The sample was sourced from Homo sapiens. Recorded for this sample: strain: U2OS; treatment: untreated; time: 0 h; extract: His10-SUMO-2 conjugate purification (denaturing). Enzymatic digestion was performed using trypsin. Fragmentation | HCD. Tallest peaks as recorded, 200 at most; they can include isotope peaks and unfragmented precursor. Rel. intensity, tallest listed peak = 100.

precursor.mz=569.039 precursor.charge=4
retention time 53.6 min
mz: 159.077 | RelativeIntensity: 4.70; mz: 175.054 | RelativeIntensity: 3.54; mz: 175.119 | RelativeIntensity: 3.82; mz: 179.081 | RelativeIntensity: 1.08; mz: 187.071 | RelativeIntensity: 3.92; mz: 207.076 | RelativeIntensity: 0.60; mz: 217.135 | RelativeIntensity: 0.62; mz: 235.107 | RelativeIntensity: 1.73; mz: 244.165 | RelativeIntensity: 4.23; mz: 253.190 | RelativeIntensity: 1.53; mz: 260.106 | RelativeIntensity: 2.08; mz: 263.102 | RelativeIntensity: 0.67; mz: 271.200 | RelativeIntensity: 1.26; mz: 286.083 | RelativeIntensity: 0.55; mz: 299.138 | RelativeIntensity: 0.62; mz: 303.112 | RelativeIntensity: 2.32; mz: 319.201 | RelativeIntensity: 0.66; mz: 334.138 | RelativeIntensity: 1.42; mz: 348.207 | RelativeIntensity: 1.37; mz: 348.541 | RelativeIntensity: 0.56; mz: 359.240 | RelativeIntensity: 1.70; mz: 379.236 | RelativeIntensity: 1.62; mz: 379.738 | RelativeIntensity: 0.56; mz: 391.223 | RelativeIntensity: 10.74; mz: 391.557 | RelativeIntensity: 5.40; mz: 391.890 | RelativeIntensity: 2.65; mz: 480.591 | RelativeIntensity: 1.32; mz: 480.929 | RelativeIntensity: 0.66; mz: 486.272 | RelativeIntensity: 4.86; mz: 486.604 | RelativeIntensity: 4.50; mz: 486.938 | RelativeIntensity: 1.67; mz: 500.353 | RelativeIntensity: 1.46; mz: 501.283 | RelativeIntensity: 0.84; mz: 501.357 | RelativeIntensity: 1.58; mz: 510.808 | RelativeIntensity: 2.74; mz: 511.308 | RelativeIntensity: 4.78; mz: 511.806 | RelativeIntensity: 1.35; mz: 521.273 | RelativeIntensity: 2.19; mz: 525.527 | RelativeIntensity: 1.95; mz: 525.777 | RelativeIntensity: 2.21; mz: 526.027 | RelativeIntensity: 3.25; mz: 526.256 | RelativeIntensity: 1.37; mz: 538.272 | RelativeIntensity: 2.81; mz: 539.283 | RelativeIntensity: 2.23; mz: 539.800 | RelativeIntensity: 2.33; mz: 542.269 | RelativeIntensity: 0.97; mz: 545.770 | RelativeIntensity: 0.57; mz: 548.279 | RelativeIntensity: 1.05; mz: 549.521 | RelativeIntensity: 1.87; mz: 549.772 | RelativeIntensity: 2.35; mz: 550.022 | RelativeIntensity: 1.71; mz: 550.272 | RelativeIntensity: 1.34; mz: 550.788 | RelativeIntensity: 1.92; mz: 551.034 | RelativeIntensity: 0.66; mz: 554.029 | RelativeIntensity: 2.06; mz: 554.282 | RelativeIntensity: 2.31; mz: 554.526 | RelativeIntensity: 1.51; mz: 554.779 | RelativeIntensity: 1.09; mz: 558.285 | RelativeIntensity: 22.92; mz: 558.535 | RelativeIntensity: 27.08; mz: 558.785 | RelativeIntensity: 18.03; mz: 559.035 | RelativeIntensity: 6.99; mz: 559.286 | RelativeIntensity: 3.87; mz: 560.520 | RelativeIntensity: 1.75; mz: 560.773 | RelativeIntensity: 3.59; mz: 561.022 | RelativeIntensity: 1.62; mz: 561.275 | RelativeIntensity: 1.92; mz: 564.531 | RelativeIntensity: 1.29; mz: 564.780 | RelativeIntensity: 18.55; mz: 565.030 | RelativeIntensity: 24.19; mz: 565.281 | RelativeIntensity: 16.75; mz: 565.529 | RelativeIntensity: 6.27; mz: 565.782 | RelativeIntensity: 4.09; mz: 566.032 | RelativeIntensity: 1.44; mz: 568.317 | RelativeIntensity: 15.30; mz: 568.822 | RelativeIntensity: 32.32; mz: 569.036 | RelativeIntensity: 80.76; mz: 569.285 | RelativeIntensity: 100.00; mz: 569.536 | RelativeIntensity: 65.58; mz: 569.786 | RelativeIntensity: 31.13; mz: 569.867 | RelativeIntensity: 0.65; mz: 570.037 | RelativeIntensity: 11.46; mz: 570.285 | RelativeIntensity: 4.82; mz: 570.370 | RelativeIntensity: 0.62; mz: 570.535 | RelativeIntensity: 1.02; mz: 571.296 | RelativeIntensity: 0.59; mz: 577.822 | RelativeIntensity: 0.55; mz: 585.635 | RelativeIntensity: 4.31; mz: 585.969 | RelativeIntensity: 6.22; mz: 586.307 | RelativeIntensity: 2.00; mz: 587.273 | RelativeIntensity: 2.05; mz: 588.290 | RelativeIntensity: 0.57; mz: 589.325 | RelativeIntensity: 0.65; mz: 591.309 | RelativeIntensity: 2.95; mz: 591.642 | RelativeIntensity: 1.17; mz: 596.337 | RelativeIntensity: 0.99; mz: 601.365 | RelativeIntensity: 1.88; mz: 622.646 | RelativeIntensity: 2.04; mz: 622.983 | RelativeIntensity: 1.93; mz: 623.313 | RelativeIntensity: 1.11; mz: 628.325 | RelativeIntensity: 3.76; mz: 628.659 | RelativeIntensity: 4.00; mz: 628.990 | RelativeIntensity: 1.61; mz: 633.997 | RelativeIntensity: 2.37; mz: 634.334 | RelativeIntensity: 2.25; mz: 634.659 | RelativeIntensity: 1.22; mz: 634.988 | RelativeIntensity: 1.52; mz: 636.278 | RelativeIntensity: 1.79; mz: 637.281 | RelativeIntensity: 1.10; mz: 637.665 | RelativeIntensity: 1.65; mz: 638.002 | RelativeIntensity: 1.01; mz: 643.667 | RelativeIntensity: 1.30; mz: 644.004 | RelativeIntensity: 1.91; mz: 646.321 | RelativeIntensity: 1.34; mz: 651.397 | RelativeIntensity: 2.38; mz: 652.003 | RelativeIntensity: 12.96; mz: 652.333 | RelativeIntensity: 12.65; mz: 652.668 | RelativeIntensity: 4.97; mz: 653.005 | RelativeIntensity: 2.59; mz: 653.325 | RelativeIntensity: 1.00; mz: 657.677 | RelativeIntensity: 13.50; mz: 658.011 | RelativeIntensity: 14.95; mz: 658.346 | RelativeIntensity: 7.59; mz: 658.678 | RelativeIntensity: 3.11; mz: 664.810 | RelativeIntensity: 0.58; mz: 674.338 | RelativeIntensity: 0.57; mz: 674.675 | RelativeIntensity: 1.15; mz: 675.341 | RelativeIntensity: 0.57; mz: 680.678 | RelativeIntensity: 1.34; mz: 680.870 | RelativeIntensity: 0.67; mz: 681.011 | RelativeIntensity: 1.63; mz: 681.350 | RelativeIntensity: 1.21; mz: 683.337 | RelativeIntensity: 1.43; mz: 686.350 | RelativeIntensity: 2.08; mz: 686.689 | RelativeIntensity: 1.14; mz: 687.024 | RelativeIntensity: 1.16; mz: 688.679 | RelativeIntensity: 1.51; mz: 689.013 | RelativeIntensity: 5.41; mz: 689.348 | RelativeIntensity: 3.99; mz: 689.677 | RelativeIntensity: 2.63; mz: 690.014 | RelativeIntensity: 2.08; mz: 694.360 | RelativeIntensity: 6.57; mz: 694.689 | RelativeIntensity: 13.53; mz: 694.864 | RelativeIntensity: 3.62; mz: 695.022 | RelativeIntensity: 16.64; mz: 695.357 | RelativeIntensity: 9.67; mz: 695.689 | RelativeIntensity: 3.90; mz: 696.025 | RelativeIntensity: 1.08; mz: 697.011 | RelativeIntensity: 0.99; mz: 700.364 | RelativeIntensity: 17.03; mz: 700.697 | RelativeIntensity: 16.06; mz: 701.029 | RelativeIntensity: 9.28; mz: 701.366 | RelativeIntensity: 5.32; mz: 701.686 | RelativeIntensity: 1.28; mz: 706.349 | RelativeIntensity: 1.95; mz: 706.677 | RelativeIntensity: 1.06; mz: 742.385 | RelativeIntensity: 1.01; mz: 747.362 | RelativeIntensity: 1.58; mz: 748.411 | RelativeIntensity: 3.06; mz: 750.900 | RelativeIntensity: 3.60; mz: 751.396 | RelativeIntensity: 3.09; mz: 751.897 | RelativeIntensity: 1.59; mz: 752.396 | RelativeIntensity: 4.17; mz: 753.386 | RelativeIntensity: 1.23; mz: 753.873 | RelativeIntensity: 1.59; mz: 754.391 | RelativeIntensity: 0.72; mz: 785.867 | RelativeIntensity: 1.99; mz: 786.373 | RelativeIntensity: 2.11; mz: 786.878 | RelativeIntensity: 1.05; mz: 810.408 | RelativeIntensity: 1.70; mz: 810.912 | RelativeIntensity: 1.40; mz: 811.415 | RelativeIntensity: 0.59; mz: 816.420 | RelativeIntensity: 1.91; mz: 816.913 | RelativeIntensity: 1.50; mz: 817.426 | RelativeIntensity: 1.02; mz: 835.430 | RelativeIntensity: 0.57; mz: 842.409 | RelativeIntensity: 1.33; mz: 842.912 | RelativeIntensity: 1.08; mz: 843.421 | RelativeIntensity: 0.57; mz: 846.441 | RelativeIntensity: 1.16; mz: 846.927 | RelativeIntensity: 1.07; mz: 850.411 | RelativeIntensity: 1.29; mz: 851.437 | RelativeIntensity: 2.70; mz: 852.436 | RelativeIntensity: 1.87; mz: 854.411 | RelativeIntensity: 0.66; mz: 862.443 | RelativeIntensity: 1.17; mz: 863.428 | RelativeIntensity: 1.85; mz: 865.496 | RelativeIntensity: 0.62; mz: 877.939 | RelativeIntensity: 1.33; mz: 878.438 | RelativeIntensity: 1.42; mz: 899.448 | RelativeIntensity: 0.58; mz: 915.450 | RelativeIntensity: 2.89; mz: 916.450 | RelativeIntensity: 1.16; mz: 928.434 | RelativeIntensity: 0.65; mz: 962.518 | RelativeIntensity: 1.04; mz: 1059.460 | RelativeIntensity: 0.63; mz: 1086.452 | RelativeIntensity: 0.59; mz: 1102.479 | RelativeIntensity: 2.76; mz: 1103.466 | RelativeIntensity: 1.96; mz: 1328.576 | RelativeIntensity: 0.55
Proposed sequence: [Carbamyl]-MQAQWEREERERLEIAR (prob. 0.98)
PTMs: carbamylation on the N-terminus | Elemental formula: C94H153N33O31S | Share of listed intensity explained: 52% | Cleavages seen: 11 of 16 | Protein: Scaffold attachment factor B1 (SAFB, Q15424) | Organism: Homo sapiens
Assigned peaks:
175.119  y1 +R
359.240  y3 +IA
601.365  y5 +LE
379.236  y6^2+ +R
348.207  y8^3+ +RE
391.223  y9^3+ +E
486.272  y11^3+ +RE
591.309  y13^3+ +WE
633.997  y14^3+ +Q
657.677  y15^3+ +A
700.364  y16^3+ +Q
525.527  y16^4+
175.054  b1 +[Carbamyl]-M
303.112  b2 +Q
1102.479  b8
577.822  y9-NH3^2+
877.939  y13-NH3^2+
286.083  b2-NH3
564.531  p-H2O^4+
564.780  p-NH3^4+
569.036  p^4+
571.296  int. REER
348.541  y8^3+ M+1
379.738  y6^2+ M+1
391.557  y9^3+ M+1
391.890  y9^3+ M+2
486.604  y11^3+ M+1
486.938  y11^3+ M+2
525.777  y16^4+ M+1
526.027  y16^4+ M+2
565.030  p-NH3^4+ M+1
565.281  p-NH3^4+ M+2
565.529  p-NH3^4+ M+3
569.285  p^4+ M+1
569.536  p^4+ M+2
569.786  p^4+ M+3
591.642  y13^3+ M+1
634.334  y14^3+ M+1
658.011  y15^3+ M+1
658.346  y15^3+ M+2
658.678  y15^3+ M+3
700.697  y16^3+ M+1
701.029  y16^3+ M+2
701.366  y16^3+ M+3
878.438  y13-NH3^2+ M+1